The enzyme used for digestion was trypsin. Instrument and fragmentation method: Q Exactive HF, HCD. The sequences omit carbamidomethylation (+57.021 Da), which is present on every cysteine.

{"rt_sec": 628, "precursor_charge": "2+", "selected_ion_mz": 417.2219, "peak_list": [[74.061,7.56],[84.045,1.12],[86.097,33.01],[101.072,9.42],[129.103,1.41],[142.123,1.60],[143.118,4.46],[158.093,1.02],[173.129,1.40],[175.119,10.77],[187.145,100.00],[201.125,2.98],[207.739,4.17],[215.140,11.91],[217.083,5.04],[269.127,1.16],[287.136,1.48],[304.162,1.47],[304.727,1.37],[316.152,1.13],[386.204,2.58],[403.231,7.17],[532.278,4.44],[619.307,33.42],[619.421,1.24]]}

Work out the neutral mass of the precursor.
832.429 Da, found by subtracting 1.00728 from the m/z and multiplying the difference by 2.

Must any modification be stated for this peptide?
No modifications to list.

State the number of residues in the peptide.
The peptide has 7 residues.

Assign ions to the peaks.
175.119 (y1 +R), 304.162 (y2 +E), 403.231 (y3 +V), 532.278 (y4 +E), 619.307 (y5 +S), 215.140 (b2 +TL), 158.093 (y1-NH3), 287.136 (y2-NH3), 386.204 (y3-NH3), 74.061 (a1), 187.145 (a2), 173.129 (int LS-CO), 201.125 (int LS), 217.083 (int SE), 316.152 (int SEV), 84.045 (E-H2O immonium), 86.097 (L/I immonium)

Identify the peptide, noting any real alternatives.
TLSEVER
Estimated probability: 0.99

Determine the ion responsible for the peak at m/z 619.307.
m/z 619.307 is due to y5, that is, the last 5 residues (SEVER), charge 1+.

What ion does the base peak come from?
Identity of m/z 187.145: a2 - the first 2 residues (TL), charge 1+, minus CO.